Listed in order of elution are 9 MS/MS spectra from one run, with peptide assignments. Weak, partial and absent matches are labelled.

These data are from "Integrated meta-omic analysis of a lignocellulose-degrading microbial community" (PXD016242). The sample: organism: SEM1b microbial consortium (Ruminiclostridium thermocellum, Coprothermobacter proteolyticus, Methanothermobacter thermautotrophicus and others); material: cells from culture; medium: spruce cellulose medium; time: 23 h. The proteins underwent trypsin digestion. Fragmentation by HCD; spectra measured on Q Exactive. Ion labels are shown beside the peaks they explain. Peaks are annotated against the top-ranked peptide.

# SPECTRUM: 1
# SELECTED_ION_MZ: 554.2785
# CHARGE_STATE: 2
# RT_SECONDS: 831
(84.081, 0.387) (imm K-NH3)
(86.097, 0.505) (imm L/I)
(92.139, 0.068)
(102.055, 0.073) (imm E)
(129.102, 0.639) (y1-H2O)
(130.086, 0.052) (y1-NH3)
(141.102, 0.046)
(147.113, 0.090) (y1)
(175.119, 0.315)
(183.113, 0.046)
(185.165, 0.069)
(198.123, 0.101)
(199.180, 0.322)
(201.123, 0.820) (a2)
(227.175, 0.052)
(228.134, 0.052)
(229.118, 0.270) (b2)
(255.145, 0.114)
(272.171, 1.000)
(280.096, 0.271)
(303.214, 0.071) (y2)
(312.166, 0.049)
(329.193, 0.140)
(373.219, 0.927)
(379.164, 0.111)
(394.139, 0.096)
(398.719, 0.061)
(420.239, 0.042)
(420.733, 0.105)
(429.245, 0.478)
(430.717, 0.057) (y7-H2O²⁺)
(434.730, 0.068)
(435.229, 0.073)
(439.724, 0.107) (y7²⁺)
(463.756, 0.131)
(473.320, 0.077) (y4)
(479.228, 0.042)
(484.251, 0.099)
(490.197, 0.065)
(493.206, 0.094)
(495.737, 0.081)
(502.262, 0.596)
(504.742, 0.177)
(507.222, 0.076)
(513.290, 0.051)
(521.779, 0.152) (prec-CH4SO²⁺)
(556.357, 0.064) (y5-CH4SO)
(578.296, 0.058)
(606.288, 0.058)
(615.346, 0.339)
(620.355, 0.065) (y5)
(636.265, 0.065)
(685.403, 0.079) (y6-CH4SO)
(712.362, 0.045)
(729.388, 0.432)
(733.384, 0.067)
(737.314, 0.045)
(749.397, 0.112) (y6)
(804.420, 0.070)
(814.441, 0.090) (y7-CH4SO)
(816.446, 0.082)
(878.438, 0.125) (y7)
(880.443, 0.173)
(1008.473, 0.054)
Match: DLEEM[Oxidation]AVRK as its M+1 isotope [likely]

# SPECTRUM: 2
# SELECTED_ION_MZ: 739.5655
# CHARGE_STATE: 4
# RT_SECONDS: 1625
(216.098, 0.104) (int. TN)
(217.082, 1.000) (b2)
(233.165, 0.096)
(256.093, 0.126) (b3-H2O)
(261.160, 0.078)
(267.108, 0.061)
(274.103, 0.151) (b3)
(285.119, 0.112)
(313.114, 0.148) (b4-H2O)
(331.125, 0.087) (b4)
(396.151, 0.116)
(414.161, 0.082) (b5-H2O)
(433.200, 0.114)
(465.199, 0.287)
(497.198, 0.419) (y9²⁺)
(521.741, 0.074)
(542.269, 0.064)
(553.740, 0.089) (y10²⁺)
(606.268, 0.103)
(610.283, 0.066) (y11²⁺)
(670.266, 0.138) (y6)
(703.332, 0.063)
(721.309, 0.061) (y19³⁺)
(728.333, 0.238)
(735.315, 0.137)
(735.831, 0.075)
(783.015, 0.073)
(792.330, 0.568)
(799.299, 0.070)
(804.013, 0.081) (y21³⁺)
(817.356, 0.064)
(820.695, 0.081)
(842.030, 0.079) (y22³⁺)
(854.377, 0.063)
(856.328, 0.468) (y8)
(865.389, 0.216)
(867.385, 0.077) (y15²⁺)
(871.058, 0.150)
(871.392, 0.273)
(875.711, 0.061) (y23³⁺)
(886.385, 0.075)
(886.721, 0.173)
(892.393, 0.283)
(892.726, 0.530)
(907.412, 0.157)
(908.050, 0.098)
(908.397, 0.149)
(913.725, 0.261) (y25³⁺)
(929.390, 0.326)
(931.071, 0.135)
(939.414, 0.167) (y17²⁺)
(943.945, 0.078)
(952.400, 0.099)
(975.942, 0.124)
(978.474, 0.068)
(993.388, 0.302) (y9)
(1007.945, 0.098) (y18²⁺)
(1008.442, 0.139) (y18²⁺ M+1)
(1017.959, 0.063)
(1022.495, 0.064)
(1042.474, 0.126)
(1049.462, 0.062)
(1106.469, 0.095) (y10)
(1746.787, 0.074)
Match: TDGGTNTFM[Oxidation]HGSTYSYLLHGEGM[Dioxidation]SMGR [toss-up]; alternatively TDGGTNTFM[Oxidation]HGSTYSYLLHGEGMSM[Dioxidation]GR [toss-up]

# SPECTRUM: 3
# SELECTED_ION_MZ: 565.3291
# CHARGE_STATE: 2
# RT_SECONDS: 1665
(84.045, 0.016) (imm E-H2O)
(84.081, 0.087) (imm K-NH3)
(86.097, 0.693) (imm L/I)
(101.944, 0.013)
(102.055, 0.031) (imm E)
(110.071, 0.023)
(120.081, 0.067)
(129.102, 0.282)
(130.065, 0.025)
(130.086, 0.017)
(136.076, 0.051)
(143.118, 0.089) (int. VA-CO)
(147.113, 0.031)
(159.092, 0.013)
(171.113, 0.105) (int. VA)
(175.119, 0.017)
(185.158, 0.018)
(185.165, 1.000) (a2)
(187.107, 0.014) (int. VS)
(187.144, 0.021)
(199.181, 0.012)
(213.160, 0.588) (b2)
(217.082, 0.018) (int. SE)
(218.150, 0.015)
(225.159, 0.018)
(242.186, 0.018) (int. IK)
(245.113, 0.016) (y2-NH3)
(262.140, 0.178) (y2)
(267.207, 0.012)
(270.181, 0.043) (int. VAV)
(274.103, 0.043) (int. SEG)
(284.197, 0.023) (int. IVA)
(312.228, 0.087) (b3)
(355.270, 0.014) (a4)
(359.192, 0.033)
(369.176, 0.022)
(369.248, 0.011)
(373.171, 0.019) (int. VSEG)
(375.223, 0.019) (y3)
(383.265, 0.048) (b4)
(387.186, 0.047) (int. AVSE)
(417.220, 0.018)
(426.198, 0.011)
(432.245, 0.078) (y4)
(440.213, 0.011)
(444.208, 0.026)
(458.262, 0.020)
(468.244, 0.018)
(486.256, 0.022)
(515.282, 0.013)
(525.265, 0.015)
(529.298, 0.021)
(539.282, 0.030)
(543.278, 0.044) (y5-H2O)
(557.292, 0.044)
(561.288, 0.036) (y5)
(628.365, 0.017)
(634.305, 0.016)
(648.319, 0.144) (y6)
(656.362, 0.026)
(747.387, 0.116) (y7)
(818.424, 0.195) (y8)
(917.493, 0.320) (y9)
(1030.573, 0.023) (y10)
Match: VIVAVSEGIKD [near certain]
Chemical formula: C50H88N12O17; Share of listed intensity explained: 80%; Residues whose order the peaks leave open: K10-D11

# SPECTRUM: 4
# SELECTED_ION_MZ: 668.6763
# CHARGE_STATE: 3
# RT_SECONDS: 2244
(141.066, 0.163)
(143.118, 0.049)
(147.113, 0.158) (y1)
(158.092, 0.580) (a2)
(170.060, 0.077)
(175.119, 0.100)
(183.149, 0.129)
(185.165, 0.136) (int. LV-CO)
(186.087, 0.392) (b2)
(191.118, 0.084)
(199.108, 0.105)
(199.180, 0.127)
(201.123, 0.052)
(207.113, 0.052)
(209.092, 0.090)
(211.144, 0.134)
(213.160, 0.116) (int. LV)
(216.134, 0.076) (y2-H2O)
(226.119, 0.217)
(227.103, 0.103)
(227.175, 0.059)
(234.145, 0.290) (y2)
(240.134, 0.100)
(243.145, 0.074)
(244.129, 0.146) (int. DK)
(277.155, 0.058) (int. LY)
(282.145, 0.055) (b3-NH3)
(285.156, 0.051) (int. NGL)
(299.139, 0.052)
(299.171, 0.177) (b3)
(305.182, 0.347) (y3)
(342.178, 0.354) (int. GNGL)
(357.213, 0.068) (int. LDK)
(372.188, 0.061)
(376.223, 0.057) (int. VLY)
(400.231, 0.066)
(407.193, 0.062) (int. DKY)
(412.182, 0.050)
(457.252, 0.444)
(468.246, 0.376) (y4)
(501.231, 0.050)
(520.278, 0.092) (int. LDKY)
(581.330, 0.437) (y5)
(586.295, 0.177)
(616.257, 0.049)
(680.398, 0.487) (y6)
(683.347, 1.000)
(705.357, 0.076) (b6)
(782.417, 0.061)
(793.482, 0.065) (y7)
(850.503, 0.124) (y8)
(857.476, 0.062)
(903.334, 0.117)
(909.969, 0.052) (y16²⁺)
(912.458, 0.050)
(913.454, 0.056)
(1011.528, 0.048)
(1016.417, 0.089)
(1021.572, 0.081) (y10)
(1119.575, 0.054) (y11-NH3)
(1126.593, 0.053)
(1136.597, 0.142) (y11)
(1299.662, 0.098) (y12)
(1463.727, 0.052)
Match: NALDKYYN[Deamidated]GNGLVLYASK [very likely]; alternatively NALDKYYNGN[Deamidated]GLVLYASK [long shot]
Chemical formula: C91H138N22O29; Share of listed intensity explained: 55%; Residues whose order the peaks leave open: N1-A2, D4-Y6, G9-N10

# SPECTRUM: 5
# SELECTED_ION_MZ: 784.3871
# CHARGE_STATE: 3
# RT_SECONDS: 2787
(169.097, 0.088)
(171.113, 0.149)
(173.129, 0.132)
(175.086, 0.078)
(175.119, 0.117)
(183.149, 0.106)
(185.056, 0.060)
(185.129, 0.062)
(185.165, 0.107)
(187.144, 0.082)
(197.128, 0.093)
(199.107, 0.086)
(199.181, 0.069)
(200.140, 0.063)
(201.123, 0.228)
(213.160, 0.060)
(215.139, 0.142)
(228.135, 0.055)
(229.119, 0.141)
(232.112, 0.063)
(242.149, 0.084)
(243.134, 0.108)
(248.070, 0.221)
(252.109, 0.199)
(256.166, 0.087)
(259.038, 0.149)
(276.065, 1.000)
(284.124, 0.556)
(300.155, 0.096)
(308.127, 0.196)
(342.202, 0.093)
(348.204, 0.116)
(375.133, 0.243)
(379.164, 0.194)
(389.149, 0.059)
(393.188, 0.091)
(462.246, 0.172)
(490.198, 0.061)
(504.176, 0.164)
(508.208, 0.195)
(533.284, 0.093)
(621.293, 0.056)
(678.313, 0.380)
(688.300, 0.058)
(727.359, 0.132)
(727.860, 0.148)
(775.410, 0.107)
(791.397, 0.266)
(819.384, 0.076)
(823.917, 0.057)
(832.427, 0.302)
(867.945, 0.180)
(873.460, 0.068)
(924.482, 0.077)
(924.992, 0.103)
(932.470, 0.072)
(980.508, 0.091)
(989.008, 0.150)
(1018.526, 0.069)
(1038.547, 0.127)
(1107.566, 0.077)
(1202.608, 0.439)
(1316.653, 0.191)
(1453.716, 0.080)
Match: none found

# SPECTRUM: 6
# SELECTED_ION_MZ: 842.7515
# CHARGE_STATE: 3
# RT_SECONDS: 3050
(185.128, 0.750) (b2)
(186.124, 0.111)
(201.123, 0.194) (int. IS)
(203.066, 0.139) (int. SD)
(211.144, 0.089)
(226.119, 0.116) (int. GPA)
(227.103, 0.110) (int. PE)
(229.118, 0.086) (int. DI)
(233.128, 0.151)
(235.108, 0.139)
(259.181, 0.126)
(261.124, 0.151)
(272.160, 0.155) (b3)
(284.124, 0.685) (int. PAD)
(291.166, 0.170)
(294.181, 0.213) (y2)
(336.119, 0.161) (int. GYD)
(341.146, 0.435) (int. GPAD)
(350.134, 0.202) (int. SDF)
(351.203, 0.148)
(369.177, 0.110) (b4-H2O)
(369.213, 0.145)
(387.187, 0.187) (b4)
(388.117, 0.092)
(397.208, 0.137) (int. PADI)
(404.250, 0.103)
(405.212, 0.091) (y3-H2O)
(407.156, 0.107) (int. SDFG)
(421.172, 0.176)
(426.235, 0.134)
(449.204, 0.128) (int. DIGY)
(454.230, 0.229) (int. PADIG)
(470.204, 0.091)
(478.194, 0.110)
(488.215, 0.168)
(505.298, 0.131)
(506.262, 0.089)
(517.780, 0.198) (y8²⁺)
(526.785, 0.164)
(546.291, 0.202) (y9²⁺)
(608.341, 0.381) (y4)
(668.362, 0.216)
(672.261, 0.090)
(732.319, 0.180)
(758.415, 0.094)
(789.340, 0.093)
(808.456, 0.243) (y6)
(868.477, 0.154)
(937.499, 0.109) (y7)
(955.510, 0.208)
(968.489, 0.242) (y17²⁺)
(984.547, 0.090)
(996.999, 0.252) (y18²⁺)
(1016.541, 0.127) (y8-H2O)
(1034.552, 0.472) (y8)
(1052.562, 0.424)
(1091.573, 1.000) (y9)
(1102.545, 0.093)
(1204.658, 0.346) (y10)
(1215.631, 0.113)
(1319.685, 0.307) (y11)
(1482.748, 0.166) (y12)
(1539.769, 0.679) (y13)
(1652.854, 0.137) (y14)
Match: AISDFGPADIGYDIGPESIK[Carbamidomethyl]EFK [likely]

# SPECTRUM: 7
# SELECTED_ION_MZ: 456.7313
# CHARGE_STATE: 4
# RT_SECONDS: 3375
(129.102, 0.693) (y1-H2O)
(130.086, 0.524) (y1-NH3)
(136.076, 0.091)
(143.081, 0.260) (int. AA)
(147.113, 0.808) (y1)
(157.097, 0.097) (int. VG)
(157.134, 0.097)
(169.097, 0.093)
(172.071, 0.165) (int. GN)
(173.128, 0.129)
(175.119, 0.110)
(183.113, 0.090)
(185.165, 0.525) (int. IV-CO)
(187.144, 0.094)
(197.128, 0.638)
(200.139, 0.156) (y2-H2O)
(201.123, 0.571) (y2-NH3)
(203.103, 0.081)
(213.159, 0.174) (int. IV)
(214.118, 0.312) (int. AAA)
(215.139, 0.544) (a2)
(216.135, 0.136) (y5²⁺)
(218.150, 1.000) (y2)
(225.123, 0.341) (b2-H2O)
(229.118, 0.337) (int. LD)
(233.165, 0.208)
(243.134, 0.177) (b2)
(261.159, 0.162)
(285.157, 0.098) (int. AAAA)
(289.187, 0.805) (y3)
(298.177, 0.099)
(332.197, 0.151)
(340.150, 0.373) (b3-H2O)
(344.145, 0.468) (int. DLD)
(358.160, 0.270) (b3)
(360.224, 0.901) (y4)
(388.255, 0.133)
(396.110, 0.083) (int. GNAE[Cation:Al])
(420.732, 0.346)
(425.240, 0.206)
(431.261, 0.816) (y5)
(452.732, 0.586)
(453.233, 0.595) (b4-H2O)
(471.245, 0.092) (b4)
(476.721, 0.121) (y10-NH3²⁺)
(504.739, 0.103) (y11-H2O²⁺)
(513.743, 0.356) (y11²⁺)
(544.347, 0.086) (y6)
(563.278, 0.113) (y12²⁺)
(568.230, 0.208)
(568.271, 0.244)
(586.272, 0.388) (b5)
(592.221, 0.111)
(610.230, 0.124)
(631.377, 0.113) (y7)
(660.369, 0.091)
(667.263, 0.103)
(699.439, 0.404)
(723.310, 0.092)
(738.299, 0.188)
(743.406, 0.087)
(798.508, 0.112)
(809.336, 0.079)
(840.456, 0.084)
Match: ELDLDIVGNAESIAAAAK, carrying an aluminium ion in place of three protons (+23.958 Da) at an undetermined site [very likely]

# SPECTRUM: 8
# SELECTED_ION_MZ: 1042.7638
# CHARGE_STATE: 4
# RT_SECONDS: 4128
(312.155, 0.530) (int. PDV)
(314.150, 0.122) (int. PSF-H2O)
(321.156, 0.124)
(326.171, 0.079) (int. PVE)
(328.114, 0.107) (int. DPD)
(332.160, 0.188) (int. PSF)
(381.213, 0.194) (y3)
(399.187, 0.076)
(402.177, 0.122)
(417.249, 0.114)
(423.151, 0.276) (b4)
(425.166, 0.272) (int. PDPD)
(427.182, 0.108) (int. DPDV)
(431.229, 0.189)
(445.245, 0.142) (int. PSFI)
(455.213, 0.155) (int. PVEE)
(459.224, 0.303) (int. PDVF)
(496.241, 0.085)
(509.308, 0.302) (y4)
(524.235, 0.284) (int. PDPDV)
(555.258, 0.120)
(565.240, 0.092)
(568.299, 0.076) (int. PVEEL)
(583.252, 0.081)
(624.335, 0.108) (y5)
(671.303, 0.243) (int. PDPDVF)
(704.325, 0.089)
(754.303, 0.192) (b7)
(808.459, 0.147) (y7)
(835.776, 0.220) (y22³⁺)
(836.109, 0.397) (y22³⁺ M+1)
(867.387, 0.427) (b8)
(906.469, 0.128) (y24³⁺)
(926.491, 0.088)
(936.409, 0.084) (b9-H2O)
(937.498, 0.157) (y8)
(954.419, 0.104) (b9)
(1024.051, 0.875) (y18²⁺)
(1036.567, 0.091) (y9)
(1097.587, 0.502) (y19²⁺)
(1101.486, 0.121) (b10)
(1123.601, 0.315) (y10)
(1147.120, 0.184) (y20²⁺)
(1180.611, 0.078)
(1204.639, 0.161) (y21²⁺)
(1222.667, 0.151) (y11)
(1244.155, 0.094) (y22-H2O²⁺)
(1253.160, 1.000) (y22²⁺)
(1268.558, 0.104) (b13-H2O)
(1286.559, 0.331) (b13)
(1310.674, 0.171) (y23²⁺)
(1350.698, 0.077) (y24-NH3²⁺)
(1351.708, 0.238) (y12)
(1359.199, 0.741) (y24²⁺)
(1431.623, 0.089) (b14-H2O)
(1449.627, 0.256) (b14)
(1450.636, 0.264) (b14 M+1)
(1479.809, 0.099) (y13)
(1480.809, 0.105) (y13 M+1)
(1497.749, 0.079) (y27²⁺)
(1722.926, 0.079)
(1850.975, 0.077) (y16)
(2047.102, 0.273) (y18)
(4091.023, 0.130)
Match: YSGDPSFISFAGGYPDPDVFPVEELKEVSVEALDKYAK as its M+2 isotope [near certain]
Chemical formula: C193H281N41O62; Share of listed intensity explained: 89%; Residues whose order the peaks leave open: Y1-D4, P5-F7, P21-V22, E23-L25, A32-L33, Y36-K38

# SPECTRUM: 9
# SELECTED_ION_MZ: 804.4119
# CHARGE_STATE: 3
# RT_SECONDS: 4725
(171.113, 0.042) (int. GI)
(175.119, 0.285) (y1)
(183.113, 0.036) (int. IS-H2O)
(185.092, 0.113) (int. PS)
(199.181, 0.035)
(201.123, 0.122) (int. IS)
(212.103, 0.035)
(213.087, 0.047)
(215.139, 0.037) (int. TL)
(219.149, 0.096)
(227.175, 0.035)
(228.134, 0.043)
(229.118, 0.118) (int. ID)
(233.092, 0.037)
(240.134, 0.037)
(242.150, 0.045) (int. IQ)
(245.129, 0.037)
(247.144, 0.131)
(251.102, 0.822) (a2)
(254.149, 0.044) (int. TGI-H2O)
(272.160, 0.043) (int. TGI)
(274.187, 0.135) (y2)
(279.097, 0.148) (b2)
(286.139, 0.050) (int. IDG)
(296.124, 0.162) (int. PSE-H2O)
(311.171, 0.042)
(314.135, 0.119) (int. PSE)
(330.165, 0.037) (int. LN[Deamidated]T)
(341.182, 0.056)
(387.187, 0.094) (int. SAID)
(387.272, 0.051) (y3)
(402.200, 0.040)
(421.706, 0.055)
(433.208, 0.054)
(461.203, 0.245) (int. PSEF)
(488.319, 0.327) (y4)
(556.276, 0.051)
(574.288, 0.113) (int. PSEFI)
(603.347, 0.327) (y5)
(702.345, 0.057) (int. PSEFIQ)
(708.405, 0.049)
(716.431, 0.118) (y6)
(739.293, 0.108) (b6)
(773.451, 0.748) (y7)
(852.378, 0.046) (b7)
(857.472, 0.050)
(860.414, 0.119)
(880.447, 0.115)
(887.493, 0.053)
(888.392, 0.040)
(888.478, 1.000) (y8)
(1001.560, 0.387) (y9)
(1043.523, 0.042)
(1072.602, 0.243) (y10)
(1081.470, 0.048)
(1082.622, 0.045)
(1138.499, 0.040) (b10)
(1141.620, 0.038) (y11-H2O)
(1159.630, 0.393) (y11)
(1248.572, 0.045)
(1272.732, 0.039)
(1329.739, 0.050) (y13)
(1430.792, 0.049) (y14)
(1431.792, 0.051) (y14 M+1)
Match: DYPSEFIQTGISAIDGLN[Deamidated]TLVR as its M+1 isotope [very likely]
Chemical formula: C107H168N26O37; Share of listed intensity explained: 82%; Residues whose order the peaks leave open: D1-Y2, P3-F6